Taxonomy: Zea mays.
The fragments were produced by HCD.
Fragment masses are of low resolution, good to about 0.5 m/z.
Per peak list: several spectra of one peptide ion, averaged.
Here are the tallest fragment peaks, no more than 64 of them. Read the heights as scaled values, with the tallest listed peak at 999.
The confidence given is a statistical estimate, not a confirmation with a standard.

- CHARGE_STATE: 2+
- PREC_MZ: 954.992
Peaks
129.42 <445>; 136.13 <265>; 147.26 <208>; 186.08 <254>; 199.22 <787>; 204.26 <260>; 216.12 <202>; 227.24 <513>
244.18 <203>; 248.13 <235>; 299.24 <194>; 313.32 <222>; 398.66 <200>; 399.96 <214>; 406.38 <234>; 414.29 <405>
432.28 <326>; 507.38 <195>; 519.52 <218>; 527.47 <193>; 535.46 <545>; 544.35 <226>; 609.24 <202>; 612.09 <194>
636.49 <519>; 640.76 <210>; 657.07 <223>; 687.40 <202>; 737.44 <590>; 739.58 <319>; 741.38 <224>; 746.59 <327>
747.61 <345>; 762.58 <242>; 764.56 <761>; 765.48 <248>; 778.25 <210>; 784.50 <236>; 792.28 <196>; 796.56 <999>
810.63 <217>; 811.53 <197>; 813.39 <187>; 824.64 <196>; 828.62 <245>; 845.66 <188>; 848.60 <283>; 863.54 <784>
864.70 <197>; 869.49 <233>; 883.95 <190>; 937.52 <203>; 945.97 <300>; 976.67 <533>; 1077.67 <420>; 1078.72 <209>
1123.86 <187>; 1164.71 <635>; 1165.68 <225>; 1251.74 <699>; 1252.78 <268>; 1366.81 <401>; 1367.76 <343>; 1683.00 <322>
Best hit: LITSQDSSTLVQTEGTTK [very strong]
Modified residues: none
Theoretical neutral mass: 1907.9688 Da
Matched intensity: 46%
Backbone bonds with an ion: 12 of 17
Residues whose order the peaks leave open: T3-Q5, G15-T17
Matched peaks: a2 at 199.22, y8 at 863.54, y7 at 764.56, y12 at 1251.74, y11 at 1164.71, y5 at 535.46, y9 at 976.67, y6 at 636.49, b2 at 227.24, y10 at 1077.67, y13 at 1366.81, y13 isotope at 1367.76, y16 at 1683.00, precursor-H2O++ at 945.97, y12 isotope at 1252.78, y7 isotope at 765.48, y4 at 406.38, y11 isotope at 1165.68, y10 isotope at 1078.72, y1 at 147.26, y8 isotope at 864.70, y8-H2O at 845.66